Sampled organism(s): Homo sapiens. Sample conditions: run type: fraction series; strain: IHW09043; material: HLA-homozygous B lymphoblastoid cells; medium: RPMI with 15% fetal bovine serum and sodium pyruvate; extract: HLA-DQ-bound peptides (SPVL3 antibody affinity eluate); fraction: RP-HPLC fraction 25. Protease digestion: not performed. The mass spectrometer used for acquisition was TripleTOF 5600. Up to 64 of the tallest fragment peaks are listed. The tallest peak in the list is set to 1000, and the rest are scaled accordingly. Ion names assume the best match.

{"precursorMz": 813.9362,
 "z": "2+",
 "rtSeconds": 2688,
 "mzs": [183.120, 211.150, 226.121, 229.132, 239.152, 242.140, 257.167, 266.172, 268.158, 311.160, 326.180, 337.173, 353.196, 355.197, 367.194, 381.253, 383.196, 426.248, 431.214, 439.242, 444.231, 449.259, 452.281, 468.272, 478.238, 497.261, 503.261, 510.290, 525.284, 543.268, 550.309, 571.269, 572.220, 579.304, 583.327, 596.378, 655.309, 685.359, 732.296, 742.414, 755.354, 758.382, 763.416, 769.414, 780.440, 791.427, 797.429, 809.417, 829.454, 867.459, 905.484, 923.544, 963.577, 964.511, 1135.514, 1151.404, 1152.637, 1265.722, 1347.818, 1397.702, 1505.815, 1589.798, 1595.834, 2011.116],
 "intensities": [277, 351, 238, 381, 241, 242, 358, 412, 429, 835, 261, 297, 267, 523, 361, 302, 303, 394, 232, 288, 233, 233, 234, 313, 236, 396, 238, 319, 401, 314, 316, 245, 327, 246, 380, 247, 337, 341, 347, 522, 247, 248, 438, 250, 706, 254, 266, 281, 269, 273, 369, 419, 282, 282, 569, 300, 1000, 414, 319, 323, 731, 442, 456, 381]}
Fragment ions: 742.414 y7, 829.454 y8, 543.268 b6, 685.359 b8, 1152.637 b13, 1265.722 b14, 525.284 b6-H2O, 780.440 b9-H2O, 867.459 b10-H2O, 964.511 b11-H2O
Interpretation: VGESVAAALSPLGIEVD, probability 90%
PTMs: none
Formula: C71H119N17O26
Calculated monoisotopic mass: 1625.8512 Da
Share of listed intensity explained: 20%
Backbone bonds with an ion: 6 of 16
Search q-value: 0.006
Protein: Sequestosome-1 (SQSTM1, Q13501)
Residues: 240-256